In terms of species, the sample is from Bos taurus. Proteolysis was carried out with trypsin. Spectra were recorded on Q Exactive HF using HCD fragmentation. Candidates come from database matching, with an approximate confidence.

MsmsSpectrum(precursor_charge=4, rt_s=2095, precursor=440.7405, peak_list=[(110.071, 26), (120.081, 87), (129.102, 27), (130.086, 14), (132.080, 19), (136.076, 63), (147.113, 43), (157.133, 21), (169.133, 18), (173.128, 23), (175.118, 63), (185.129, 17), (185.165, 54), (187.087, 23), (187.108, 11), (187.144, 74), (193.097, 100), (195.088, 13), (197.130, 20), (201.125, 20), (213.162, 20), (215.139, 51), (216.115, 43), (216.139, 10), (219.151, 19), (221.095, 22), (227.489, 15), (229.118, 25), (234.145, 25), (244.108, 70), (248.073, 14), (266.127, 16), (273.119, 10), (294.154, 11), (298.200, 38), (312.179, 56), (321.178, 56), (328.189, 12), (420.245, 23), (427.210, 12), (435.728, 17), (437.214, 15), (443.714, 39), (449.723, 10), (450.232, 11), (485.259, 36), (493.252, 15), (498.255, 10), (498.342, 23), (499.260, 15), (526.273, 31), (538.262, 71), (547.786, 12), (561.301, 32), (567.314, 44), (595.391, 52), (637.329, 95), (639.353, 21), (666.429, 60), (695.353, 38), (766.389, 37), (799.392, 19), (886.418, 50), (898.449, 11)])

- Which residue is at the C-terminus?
  Lysine (K).

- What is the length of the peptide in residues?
  Residue count: 16.

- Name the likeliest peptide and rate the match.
  * AGHFDKEIVPVFVSSK 0.99

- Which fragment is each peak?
  120.081 imm. F; 321.178 y3; 567.314 y5; 147.113 y1; 129.102 y1-H2O; 110.071 imm. H; 234.145 y2; 420.245 y4; 266.127 b3; 499.260 b9++; 130.086 y1-NH3; 547.786 b10++; 898.449 b8; 449.723 b8++

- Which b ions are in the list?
  b3, b8, b9 and b10.

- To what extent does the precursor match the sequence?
  m/z calculated: 440.7399. Resulting error: +1.4 ppm.

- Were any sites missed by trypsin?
  1: after K6.